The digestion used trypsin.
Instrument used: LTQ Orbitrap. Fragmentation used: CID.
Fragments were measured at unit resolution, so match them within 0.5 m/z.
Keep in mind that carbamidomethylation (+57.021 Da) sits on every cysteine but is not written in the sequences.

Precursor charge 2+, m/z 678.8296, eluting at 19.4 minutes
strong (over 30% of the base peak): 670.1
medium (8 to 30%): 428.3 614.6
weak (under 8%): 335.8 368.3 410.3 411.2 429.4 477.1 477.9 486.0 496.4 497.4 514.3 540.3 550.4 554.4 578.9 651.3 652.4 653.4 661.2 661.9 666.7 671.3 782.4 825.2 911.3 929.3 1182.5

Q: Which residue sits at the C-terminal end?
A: Arginine (R).

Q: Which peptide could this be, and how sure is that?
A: EAGEQGDIEPRR
Est. probability: 0.99
Next best: none

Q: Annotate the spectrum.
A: 670.1 = precursor-H2O^2, 428.3 = y3, 614.6 = y11^2, 486.0 = y8^2, 652.4 = y5-H2O, 578.9 = y10^2, 410.3 = y3-H2O, 429.4 = y3+i, 1182.5 = b11

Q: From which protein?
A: Ras GTPase-activating protein-binding protein 1 (G3BP1, Q13283), residues 321 to 332.